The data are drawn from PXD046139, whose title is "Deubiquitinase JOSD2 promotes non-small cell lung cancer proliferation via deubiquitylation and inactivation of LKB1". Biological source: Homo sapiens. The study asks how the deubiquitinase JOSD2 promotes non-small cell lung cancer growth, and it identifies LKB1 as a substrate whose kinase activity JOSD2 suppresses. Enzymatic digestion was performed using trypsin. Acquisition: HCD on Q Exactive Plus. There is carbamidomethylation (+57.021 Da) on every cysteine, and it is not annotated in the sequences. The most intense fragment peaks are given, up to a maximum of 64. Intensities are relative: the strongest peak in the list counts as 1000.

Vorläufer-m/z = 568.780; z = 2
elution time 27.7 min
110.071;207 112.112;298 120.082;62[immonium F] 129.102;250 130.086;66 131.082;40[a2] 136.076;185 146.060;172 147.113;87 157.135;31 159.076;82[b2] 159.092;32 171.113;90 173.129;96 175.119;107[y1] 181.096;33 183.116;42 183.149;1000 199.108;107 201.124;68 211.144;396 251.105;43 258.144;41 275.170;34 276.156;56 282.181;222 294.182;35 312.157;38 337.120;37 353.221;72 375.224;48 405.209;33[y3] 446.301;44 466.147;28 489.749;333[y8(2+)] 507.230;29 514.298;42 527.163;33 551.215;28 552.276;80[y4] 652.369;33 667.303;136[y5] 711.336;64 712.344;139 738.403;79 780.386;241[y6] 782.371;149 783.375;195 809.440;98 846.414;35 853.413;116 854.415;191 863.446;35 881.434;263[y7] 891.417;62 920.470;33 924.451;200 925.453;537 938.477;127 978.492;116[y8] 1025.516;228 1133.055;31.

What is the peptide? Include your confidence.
{"ASPTLDFTER": 0.90}

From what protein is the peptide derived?
Synaptojanin-1 (SYNJ1, O43426), residues 1564 to 1573.